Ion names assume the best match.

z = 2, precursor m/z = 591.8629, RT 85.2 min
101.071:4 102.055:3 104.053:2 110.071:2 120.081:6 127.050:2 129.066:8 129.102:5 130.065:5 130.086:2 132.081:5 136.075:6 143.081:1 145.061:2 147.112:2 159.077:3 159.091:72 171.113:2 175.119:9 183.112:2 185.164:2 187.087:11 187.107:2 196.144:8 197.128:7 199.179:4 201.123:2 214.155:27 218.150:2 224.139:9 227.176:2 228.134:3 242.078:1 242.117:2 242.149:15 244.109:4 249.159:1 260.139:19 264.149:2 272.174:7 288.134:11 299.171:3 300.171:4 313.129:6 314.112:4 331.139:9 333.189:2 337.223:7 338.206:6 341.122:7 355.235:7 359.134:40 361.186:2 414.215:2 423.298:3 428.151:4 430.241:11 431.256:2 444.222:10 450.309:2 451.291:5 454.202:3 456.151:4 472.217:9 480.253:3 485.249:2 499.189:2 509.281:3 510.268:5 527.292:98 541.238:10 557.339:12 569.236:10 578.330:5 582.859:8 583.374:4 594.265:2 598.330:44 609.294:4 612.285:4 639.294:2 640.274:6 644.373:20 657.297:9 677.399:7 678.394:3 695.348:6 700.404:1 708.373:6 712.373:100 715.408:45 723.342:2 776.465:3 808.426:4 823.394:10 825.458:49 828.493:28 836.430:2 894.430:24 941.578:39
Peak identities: 101.071 a1, 175.119 y1, 214.155 a2, 224.139 b2-H2O, 242.149 b2, 337.223 b3-H2O, 338.206 b3-NH3, 355.235 b3, 450.309 b4-H2O, 451.291 b4-NH3, 557.339 y5, 582.859 precursor-H2O++, 644.373 y6, 715.408 y7, 828.493 y8, 941.578 y9
Rank 1: QILIASPTALR (almost certain, 99%)
PTMs: none | Elemental formula: C53H95N15O15 | Calculated monoisotopic mass: 1181.7132 Da | Precursor mass error: -1.7 ppm | Backbone bonds with an ion: 6 of 10 | Observed mass: 1181.711 Da
Likely also present: DGWLNAPPGTR/2 at m/z 592.30, with 333.189 y3, 359.134 b3, 430.241 y4, 472.217 b4, 527.292 y5, 598.330 y6, 657.297 b6, 712.373 y7, 825.458 y8

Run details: The digest was prepared with trypsin. The peptide ions were fragmented by HCD; the mass spectrometer was Orbitrap Exploris 480.